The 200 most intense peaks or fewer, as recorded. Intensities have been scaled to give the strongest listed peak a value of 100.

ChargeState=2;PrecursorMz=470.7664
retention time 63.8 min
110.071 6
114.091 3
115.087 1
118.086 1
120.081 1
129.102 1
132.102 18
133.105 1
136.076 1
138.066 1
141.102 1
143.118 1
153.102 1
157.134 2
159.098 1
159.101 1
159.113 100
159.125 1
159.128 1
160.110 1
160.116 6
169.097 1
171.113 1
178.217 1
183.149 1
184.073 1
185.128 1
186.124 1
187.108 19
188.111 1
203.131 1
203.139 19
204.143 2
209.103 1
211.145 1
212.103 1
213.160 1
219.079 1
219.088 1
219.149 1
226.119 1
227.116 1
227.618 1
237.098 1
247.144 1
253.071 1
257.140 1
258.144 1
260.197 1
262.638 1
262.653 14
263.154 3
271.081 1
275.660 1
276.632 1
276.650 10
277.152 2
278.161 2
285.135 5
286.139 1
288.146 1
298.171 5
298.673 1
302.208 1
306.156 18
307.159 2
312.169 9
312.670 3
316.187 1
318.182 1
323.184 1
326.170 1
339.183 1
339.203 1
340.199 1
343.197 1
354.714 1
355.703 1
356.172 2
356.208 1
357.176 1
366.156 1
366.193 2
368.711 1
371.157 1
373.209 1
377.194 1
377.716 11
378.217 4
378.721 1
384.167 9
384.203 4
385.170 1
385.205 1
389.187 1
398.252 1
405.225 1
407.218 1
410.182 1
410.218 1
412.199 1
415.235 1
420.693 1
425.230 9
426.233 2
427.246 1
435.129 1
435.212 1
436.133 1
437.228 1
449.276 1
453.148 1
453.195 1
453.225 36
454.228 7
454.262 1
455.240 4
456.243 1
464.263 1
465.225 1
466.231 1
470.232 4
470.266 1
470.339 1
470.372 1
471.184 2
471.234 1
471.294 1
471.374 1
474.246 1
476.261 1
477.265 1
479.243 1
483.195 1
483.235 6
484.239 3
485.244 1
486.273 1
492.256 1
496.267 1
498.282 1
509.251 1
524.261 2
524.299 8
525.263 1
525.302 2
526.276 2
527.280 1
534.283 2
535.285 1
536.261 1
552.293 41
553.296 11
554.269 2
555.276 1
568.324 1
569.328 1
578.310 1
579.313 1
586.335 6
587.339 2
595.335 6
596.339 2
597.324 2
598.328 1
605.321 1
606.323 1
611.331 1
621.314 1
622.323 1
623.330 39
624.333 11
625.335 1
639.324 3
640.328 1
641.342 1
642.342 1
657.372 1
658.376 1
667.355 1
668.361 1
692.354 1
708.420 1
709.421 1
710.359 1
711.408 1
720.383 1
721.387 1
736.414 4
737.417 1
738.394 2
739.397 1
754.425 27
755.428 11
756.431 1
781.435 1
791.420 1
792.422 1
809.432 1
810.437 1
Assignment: SVPAHFVAL
How sure: confident, 99%
Next best: nothing close
Molecular formula: C45H69N11O11 | Intensity explained: 71% | Cleavages seen: 8 of 8 | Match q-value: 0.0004 | Organism: Homo sapiens | Precursor neutral mass: 939.518 Da
Matched peaks: 110.07 (immonium H), 114.09 (y1-H2O), 120.08 (immonium F), 132.10 (y1), 133.11 (y1 M+1), 143.12 (VA-CO internal), 159.11 (a2), 169.10 (b2-H2O), 171.11 (VA internal), 185.13 (y2-H2O), 187.11 (b2), 188.11 (b2 M+1), 203.14 (y2), 204.14 (y2 M+1), 209.10 (AH internal), 219.15 (FV-CO internal), 247.14 (FV internal), 257.14 (HF-CO internal), 258.14 (HF-CO internal M+1), 285.14 (HF internal), 286.14 (HF internal M+1), 302.21 (y3), 306.16 (PAH internal), 307.16 (PAH internal M+1), 318.18 (FVA internal), 356.17 (AHF internal), 357.18 (AHF internal M+1), 377.72 (y7²⁺), 378.22 (y7²⁺ M+1), 378.72 (y7²⁺ M+2), 384.20 (HFV internal), 385.21 (HFV internal M+1), 405.23 (VPAH internal), 427.25 (y8²⁺), 449.28 (y4), 453.23 (PAHF internal), 454.23 (PAHF internal M+1), 455.24 (AHFV internal), 456.24 (AHFV internal M+1), 464.26 (a5), 474.25 (b5-H2O), 492.26 (b5), 552.29 (PAHFV internal), 553.30 (PAHFV internal M+1), 586.34 (y5), 587.34 (y5 M+1), 611.33 (a6), 621.31 (b6-H2O), 622.32 (b6-H2O M+1), 623.33 (PAHFVA internal), 624.33 (PAHFVA internal M+1), 625.34 (PAHFVA internal M+2), 639.32 (b6), 640.33 (b6 M+1), 657.37 (y6), 658.38 (y6 M+1), 720.38 (b7-H2O), 721.39 (b7-H2O M+1), 738.39 (b7), 739.40 (b7 M+1), 754.43 (y7), 755.43 (y7 M+1), 756.43 (y7 M+2), 781.44 (a8), 791.42 (b8-H2O), 792.42 (b8-H2O M+1), 809.43 (b8), 810.44 (b8 M+1)

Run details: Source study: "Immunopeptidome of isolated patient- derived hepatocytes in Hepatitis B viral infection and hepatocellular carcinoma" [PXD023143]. Sample: Homo sapiens. Recorded for this sample: extract: HLA-I bound peptides (immunoprecipitation). Data were acquired on peptides that had not been treated with a protease. Acquired on Orbitrap Fusion Lumos with HCD.